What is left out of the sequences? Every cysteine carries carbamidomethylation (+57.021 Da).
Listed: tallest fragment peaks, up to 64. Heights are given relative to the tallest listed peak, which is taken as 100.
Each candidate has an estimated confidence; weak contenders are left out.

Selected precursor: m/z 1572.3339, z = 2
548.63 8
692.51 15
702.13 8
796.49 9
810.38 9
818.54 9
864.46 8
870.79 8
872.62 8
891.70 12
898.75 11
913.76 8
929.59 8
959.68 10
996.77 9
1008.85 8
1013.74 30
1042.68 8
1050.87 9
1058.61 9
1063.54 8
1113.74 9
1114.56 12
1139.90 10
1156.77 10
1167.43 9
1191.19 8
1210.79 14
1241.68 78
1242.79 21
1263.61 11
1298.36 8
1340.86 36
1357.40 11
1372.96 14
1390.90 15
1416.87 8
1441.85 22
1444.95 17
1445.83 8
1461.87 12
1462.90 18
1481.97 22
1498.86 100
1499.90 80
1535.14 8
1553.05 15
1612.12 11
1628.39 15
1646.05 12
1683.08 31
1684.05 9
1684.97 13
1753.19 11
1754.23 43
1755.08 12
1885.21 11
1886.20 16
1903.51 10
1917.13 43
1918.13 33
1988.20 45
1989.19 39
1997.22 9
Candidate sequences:
1. ANYLASPQLVVAYALAGTVDIDLQNEPIGK - 0.90
Chemical formula: C142H227N35O45
Theoretical neutral mass: 3142.6550 Da
Cleavages seen: 10 of 29
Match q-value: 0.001
Species: Staphylococcus aureus
Residues the ladder does not order: A1-V11, L15-A16, D20-I21, L23-K30
Marked peaks: {"y(8)": 898.75, "y(9)": 1013.74, "b(11)-NH3": 1139.90, "b(11)": 1156.77, "b(12)-NH3": 1210.79, "y(11)": 1241.68, "y(11) isotope": 1242.79, "y(12)": 1340.86, "b(13)-H2O": 1372.96, "b(13)": 1390.90, "y(13)": 1441.85, "b(14)-NH3": 1444.95, "b(14)-NH3 isotope": 1445.83, "b(14)": 1461.87, "y(14)-NH3": 1481.97, "y(14)": 1498.86, "y(14) isotope": 1499.90, "b(16)": 1646.05, "y(16)": 1683.08, "y(16) isotope": 1684.05, "b(17)-H2O": 1684.97, "y(17)": 1754.23, "y(17) isotope": 1755.08, "b(19)-H2O": 1885.21, "b(19)-NH3": 1886.20, "y(18)": 1917.13, "y(18) isotope": 1918.13, "y(19)": 1988.20, "y(19) isotope": 1989.19}

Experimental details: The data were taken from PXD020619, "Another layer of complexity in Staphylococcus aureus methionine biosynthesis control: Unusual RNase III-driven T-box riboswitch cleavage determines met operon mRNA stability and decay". Derived from Staphylococcus aureus subsp. aureus str. Newman. Sample details: strain: Newman; material: cells; medium: chemically defined medium without methionine; treatment: methionine addition after methionine deprivation; dose: 10 mM methionine. Enzyme used for proteolysis: trypsin. Low-resolution MS/MS; allow 0.5 m/z on fragment masses.